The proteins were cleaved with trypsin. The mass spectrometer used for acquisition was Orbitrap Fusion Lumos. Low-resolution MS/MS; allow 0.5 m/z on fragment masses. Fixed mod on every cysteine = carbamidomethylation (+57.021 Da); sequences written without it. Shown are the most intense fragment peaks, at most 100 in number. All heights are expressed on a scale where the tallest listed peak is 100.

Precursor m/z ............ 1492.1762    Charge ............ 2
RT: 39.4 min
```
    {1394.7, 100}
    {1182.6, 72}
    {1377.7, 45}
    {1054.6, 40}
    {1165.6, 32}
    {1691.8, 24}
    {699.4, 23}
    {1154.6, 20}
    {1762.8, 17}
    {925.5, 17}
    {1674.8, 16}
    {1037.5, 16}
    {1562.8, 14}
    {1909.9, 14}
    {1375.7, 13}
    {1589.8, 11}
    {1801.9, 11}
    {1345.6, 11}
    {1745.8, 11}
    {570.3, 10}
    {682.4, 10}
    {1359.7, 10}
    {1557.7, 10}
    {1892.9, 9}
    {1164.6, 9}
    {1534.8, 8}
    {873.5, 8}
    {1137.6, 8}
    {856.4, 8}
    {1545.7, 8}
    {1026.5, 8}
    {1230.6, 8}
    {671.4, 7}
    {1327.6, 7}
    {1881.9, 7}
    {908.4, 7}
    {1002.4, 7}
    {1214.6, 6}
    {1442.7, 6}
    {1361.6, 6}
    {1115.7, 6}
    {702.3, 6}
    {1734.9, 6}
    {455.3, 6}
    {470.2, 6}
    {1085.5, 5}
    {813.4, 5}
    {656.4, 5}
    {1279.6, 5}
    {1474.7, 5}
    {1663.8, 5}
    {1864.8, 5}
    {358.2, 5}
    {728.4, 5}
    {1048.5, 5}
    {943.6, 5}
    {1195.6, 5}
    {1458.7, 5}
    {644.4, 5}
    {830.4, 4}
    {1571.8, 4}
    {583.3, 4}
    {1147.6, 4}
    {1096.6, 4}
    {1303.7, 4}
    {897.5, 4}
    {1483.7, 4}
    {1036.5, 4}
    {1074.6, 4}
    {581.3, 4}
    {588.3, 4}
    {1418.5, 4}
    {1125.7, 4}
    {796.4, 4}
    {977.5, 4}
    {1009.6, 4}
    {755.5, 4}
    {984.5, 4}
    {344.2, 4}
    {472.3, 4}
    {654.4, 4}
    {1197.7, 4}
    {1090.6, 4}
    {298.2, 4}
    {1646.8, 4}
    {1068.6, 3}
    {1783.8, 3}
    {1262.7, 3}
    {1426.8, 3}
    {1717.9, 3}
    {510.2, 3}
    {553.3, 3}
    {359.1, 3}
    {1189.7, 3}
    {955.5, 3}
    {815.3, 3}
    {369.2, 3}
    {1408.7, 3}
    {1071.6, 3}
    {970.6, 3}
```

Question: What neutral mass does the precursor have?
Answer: It is 2982.338 Da, since (m/z − 1.00728) × 2 gives that value.

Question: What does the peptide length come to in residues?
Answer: 26 residues in total.

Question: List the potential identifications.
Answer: QAVRDEPEEQPDPAEAFQNDELDDLL - very high, 99%

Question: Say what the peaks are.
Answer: 1394.7 b12; 1182.6 b10; 1377.7 b12-NH3; 1054.6 b9; 1165.6 b10-NH3; 1691.8 b15; 699.4 b6; 1154.6 a10; 1762.8 b16; 925.5 b8; 1674.8 b15-NH3; 1037.5 b9-NH3; 1562.8 b14; 1909.9 b17; 1589.8 y14; 1801.9 y16; 1745.8 b16-NH3; 570.3 b5; 682.4 b6-NH3; 1892.9 b17-NH3; 1164.6 b10-H2O; 1534.8 a14; 1545.7 b14-NH3; 1026.5 a9; 671.4 a6; 1881.9 a17; 908.4 b8-NH3; 455.3 b4; 1279.6 b11; 1663.8 a15; 1571.8 y14-H2O; 897.5 a8; 1036.5 b9-H2O; 1074.6 y9; 588.3 y5; 796.4 b7; 1783.8 y16-H2O; 1262.7 b11-NH3; 553.3 b5-NH3